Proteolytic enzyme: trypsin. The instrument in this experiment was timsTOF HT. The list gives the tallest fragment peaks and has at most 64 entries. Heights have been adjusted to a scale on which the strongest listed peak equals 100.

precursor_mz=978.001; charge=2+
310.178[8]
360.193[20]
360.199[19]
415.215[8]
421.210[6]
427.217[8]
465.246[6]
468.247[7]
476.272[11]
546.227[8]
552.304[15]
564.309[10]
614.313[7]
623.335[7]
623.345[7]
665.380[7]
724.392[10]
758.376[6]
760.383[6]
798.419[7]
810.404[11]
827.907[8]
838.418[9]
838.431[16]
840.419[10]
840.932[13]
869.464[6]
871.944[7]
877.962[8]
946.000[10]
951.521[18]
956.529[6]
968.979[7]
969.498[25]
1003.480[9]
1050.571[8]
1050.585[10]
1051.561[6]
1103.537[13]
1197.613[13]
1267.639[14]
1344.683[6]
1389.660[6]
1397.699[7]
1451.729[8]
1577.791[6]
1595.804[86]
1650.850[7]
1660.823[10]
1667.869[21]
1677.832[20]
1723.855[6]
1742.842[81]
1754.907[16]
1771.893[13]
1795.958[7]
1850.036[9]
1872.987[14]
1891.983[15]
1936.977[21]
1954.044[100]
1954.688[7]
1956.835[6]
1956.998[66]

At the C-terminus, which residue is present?
K, that is, lysine.

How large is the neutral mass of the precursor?
1953.987 Da [(m/z − 1.00728) × 2].

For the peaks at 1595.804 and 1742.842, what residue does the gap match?
The residue matching the gap of 147.038 is methionine (M) with oxidation, residue mass 147.035.

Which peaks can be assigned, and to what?
ion	m/z
y4	476.272
y5	623.335
y6	724.392
y7	838.431
y8	951.521
y9	1050.585
y10	1197.613
y12	1397.699
y14	1595.804
y15	1742.842
b3	360.193
b7	758.376
y14-H2O	1577.791
b6-CH4SO	623.345
prec-CH4SO++	946.000
prec-H2O++	968.979
prec-NH3++	969.498
internal PTEAM[Oxidation]	546.227

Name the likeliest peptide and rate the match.
VIM[Oxidation]PTEAM[Oxidation]VLNTFESIK
Estimated probability: 0.99
Other contenders: none in contention

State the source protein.
Insulinase family protein (D1632_06190, A0A3M7L9I9), residues 465 to 481.